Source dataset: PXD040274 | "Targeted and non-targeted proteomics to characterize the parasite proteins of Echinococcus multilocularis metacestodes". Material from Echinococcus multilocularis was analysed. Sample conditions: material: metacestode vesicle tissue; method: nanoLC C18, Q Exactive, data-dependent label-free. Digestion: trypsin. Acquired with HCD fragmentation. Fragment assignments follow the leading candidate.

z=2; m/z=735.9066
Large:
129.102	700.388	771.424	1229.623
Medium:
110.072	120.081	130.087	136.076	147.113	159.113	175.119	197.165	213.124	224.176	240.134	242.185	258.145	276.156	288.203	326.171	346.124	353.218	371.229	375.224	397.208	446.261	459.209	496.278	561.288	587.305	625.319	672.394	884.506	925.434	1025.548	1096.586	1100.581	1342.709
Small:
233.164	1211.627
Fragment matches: 129.10 (y(1)-H2O) | 130.09 (y(1)-NH3) | 147.11 (y(1)) | 224.18 (b(2)-H2O) | 242.19 (b(2)) | 258.15 (y(2)-H2O) | 276.16 (y(2)) | 326.17 (int. PLD) | 346.12 (int. ESE) | 353.22 (b(3)-H2O) | 371.23 (b(3)) | 375.22 (y(3)) | 397.21 (int. PLDA) | 446.26 (y(4)) | 459.21 (int. IESE) | 496.28 (int. PLDAV) | 561.29 (y(5)) | 587.31 (b(5)) | 625.32 (int. PLDAVE) | 672.39 (a(6)) | 700.39 (b(6)) | 771.42 (y(7)) | 884.51 (y(8)) | 1025.55 (b(9)) | 1096.59 (b(10)) | 1100.58 (y(10)) | 1211.63 (y(11)-H2O) | 1229.62 (y(11)) | 1342.71 (y(12))
Peptide call: KIESEIPLDAVEK
Confidence: high, 99%
Alternatives: none in contention
Mods: none
Error: +0.6 ppm
Explained intensity: 83%
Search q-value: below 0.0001
Protein: Mitochondrial import inner membrane translocase (EmuJ_001192100, A0A068Y0R1)
Species: Echinococcus multilocularis
Precursor neutral mass: 1469.799 Da
Order not shown by the fragments: S4-E5, P7-L8